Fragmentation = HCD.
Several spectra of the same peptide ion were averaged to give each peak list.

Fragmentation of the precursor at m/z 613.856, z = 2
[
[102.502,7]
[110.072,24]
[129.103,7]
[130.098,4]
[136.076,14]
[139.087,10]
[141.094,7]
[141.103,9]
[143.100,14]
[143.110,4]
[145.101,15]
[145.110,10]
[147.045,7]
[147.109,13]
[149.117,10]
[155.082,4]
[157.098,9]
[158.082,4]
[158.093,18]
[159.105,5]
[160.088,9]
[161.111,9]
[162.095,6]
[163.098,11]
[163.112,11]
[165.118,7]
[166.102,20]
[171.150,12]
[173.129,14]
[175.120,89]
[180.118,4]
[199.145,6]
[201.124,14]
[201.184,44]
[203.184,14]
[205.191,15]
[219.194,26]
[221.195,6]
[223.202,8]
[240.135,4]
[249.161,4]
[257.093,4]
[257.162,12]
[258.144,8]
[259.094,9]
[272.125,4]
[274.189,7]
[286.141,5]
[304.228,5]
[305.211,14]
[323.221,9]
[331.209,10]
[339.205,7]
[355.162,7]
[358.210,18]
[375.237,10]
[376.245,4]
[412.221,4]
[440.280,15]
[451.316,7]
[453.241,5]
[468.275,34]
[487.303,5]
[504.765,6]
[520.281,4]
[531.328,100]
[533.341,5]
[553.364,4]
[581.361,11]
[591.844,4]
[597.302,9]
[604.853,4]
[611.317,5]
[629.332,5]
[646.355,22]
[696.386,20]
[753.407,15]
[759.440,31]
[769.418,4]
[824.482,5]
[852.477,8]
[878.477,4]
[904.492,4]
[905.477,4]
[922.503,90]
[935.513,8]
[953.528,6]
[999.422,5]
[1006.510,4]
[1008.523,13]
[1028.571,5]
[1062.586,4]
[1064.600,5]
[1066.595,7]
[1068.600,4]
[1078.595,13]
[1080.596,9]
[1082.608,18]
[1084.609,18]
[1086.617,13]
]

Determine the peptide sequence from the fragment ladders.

The precursor ion at m/z 613.856 carries charge 2+, so its neutral mass is 1225.697 Da.

Take water plus a proton (19.018) as the start and read the y series from the C-terminus:
y1 175.120: +156.102 = R
y2 274.189: +99.069 = V
y3 375.237: +101.048 = T
y(n) 531.328: +156.091 = a gap that could be R, or G + V
y(n) 646.355: +115.027 = D
y(n) 759.440: +113.085 = L/I
MH+ exceeds the last y ion by 467.26, corresponding to Y with the terminal +304.21

b ladder as read from the N-terminus, with a proton (1.007) as the base:
b1 468.275: +467.268 = Y with the terminal +304.21
b2 581.361: +113.086 = L/I
b3 696.386: +115.025 = D
b4 753.407: +57.021 = G
b5 852.477: +99.070 = V
b6 953.528: +101.051 = T
Whole peptide (MH+, less water) minus the last b ion: 255.17 = a gap that could be R + V

The peptide in the match is [+304.2054]-YLDGVTVR, at 1225.697 Da by calculation. The masses do not tell L from I, so that choice is not read from the ladders.

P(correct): 0.99
Peak assignments: 531.328 -> y5; 175.120 -> y1; 468.275 -> b1; 759.440 -> y7; 646.355 -> y6; 696.386 -> b3; 358.210 -> y3-NH3; 158.093 -> y1-NH3; 440.280 -> a1; 753.407 -> b4; 136.076 -> imm. Y; 305.211 -> tag ion; 257.162 -> y2-NH3; 581.361 -> b2; 375.237 -> y3; 852.477 -> b5; 258.144 -> internal GVT; 935.513 -> b6-H2O; 274.189 -> y2; 953.528 -> b6; 629.332 -> y6-NH3; 286.141 -> internal LDG; 824.482 -> a5; 240.135 -> internal GVT-H2O; 553.364 -> a2; 376.245 -> y3 isotope; 272.125 -> internal DGV; 604.853 -> precursor-H2O++